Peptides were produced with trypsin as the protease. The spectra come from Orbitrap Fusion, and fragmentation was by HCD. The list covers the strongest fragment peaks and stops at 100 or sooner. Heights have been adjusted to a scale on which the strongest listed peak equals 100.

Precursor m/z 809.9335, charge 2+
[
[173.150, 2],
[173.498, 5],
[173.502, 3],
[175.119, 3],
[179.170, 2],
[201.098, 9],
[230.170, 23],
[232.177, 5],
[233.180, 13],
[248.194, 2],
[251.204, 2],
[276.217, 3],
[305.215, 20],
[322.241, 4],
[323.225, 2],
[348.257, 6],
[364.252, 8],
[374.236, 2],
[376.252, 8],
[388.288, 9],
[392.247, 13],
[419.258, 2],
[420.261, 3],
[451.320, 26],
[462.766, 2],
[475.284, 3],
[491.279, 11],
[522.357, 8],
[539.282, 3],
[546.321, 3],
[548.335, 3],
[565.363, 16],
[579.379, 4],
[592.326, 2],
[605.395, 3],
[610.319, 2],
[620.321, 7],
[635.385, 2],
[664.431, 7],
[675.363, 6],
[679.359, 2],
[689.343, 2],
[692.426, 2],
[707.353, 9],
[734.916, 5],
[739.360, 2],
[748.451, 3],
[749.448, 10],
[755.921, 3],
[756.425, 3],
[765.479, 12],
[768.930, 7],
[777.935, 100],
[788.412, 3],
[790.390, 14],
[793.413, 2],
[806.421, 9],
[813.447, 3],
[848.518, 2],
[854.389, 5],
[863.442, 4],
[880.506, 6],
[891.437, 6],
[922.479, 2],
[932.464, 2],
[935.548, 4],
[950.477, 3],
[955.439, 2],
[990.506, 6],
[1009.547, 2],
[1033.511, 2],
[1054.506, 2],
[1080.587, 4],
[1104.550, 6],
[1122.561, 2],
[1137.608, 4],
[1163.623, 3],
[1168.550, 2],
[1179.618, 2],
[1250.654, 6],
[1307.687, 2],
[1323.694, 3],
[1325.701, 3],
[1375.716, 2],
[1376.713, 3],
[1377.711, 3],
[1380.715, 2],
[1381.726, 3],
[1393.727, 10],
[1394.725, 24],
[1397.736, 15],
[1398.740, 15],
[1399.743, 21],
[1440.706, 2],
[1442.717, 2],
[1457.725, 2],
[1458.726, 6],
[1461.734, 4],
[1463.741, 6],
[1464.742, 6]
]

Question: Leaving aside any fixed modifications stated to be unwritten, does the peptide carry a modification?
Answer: Yes; a TMTpro tag on the N-terminus, oxidation on M2 and a TMTpro tag on K9.

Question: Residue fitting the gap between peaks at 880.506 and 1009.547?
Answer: Here the gap is 129.041, a match for glutamate (E) with its residue mass of 129.043.

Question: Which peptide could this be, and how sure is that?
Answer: [TMTpro]-SM[Oxidation]AEDTVNK[TMTpro]
Probability: 99%

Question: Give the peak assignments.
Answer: 777.935 -> precursor-CH4SO^2+ | 451.320 -> y1 | 305.215 -> intact tag | 565.363 -> y2 | 790.390 -> b5-CH4SO | 392.247 -> b1 | 765.479 -> y4 | 364.252 -> a1 | 664.431 -> y3 | 1104.550 -> b8-CH4SO | 891.437 -> b6-CH4SO | 990.506 -> b7-CH4SO | 675.363 -> b4-CH4SO | 880.506 -> y5 | 854.389 -> b5 | 1080.587 -> y7 | 546.321 -> b3-CH4SO | 539.282 -> b2 | 1163.623 -> y8-CH4SO | 475.284 -> b2-CH4SO | 748.451 -> y4-NH3 | 548.335 -> y2-NH3 | 610.319 -> b3 | 1009.547 -> y6 | 955.439 -> b6 | 1168.550 -> b8 | 1054.506 -> b7 | 374.236 -> y4-H2O^2+ | 739.360 -> b4